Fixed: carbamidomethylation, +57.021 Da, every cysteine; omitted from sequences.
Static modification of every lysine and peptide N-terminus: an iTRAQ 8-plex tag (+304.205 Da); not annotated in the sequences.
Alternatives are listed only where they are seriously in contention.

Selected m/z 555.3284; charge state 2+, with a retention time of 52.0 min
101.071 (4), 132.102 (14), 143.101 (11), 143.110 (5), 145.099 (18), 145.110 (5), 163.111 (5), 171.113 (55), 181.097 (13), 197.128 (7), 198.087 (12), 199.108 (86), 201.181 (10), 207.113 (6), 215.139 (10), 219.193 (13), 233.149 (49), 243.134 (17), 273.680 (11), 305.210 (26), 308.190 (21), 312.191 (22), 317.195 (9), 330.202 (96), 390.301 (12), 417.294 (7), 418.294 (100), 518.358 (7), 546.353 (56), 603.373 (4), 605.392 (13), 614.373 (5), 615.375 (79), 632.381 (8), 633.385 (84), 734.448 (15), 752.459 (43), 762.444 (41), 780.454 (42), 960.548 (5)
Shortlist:
1. IQSFPTL (near certain)
Modified residues: only the fixed ones
Formula: C45[13C]7H84N11[15N]O14
Theoretical neutral mass: 1108.6435 Da
Share of listed intensity explained: 82%
Bonds covered: 6 of 6
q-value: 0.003
Peptide ends: one end was not made by the enzyme
Ions assigned:
132.10  y1
233.15  y2
330.20  y3
418.29  b1
546.35  b2
633.39  b3
780.45  b4
215.14  y2-H2O
312.19  y3-H2O
615.38  b3-H2O
762.44  b4-H2O
960.55  b6-H2O
390.30  a1
518.36  a2
605.39  a3
752.46  a4
171.11  int. PT-CO
181.10  int. PT-H2O
199.11  int. PT
101.07  imm. Q
305.21  tag ion

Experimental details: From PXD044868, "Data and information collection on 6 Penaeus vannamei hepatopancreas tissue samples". Source organism: Penaeus vannamei. Recorded for this sample: material: hepatopancreas; treatment: white spot syndrome virus infection; time: 12 h post infection. The digest was prepared with trypsin. What were the spectra measured on? Q Exactive HF.